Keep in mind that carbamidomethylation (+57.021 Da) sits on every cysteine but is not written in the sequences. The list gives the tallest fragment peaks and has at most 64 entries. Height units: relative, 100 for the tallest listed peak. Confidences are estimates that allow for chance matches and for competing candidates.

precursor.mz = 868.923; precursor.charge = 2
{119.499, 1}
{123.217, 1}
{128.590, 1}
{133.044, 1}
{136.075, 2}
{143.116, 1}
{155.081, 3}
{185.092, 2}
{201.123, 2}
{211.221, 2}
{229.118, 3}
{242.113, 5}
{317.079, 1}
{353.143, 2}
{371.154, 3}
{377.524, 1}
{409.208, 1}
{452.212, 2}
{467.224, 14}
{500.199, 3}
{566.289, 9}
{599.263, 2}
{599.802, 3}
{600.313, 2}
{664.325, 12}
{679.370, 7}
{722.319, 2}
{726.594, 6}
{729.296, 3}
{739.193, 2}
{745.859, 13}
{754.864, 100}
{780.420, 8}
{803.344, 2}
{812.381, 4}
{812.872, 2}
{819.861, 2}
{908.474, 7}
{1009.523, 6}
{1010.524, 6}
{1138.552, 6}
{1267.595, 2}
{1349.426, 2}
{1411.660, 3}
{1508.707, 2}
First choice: LDPGSEETQTLVREY 0.99
Monoisotopic mass: 1735.8265 Da; Share of listed intensity explained: 79%; Backbone bonds with an ion: 11 of 14; Source protein: Elongation factor 1-gamma (EEF1G, P26641); Order not fixed by the main ion series: G4-S5, R13-Y15
Labelled peaks:
{119.499, 1} "unknown"
{123.217, 1} "unknown"
{128.590, 1} "unknown"
{133.044, 1} "unknown"
{136.075, 2} "imm. Y"
{143.116, 1} "unknown"
{155.081, 3} "internal PG"
{185.092, 2} "unknown"
{201.123, 2} "a2"
{211.221, 2} "unknown"
{229.118, 3} "b2"
{242.113, 5} "internal PGS"
{317.079, 1} "unknown"
{353.143, 2} "unknown"
{371.154, 3} "internal PGSE"
{377.524, 1} "unknown"
{409.208, 1} "unknown"
{452.212, 2} "b5-H2O"
{467.224, 14} "y3"
{500.199, 3} "unknown"
{566.289, 9} "y4"
{599.263, 2} "b6"
{599.802, 3} "unknown"
{600.313, 2} "unknown"
{664.325, 12} "unknown"
{679.370, 7} "y5"
{722.319, 2} "unknown"
{726.594, 6} "unknown"
{729.296, 3} "unknown"
{739.193, 2} "unknown"
{745.859, 13} "y13-H2O++"
{754.864, 100} "y13++"
{780.420, 8} "y6"
{803.344, 2} "unknown"
{812.381, 4} "y14++"
{812.872, 2} "unknown"
{819.861, 2} "unknown"
{908.474, 7} "y7"
{1009.523, 6} "y8"
{1010.524, 6} "y8 13C"
{1138.552, 6} "y9"
{1267.595, 2} "y10"
{1349.426, 2} "unknown"
{1411.660, 3} "y12"
{1508.707, 2} "y13"

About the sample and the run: The sample derives from Homo sapiens. How were the ions fragmented? By HCD.